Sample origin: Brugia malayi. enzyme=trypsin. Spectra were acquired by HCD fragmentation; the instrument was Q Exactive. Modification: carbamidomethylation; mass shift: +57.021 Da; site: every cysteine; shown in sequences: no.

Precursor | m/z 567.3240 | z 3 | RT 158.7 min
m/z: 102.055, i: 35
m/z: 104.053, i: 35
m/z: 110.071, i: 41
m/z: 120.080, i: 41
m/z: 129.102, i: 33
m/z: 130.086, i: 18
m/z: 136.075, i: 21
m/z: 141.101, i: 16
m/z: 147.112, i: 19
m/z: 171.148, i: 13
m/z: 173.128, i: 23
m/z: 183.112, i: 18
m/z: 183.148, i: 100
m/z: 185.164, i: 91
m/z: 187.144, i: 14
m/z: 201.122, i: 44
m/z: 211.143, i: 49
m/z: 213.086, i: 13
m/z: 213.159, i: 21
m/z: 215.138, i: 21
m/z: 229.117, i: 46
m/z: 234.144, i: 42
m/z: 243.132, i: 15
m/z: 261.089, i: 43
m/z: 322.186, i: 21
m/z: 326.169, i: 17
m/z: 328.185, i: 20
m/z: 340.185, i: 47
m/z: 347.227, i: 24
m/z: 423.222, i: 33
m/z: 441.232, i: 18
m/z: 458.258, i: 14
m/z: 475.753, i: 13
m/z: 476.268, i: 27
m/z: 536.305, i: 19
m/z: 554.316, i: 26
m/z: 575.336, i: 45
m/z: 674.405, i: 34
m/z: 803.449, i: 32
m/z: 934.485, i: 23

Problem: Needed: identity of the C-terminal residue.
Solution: Lysine (K).

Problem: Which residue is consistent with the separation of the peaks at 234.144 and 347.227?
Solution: gap=113.083; residue=leucine or isoleucine (L/I); residue mass=113.084

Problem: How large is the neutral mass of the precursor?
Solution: The expression (m/z − 1.00728) × 3 evaluates to 1698.950 Da.

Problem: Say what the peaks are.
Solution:
imm. E: 102.055
imm. M: 104.053
y1-H2O: 129.102
y1-NH3: 130.086
y1: 147.112
a2: 185.164
b2: 213.159
y2: 234.144
internal EVV: 328.185
internal PIE: 340.185
y3: 347.227
internal PIET: 441.232
y4-H2O: 458.258
y4: 476.268
internal PIETL: 554.316
y5: 575.336
y6: 674.405
y7: 803.449
y8: 934.485

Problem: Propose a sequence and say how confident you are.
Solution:
- LVPIETLMEVVELSK [99%]

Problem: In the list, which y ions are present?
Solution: y1, y2, y3, y4, y5, y6, y7 and y8.

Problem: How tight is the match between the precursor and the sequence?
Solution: Compared with the calculated m/z (567.3232), the error amounts to +1.4 ppm.

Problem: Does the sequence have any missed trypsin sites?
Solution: Missed cleavages: none.

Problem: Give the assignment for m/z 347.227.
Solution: The m/z 347.227 peak is y3, meaning the last 3 residues (LSK), charge 1+.